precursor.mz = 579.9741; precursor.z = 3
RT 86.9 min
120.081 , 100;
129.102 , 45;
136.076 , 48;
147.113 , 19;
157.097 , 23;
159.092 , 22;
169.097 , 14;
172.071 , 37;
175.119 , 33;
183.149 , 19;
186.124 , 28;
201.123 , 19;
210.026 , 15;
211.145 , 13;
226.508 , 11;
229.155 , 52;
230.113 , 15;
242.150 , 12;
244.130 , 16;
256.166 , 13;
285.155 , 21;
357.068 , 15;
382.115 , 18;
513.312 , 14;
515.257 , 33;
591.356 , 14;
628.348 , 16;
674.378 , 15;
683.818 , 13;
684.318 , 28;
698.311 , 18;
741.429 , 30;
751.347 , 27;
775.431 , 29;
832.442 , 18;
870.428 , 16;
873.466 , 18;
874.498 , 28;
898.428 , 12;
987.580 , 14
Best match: RGYPYNFVLDLQPR (0.90)
Calculated monoisotopic mass: 1736.8998 Da
Error: +0.4 ppm
Matched intensity: 33%
Bond coverage: 6 of 13
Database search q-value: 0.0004
Neutral mass: 1736.900 Da
Order not fixed by the main ion series: R1-N6, L11-P13
What each peak is: Imm-F 120.081, Imm-Y 136.076, y1 175.119, y4 513.312, y5 628.348, y6 741.429, b6 751.347, a7 870.428, b7 898.428, y8 987.580

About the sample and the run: Sample from Sporothrix sp. Digestion of the proteins employed trypsin. Acquisition: HCD on Orbitrap Exploris 480.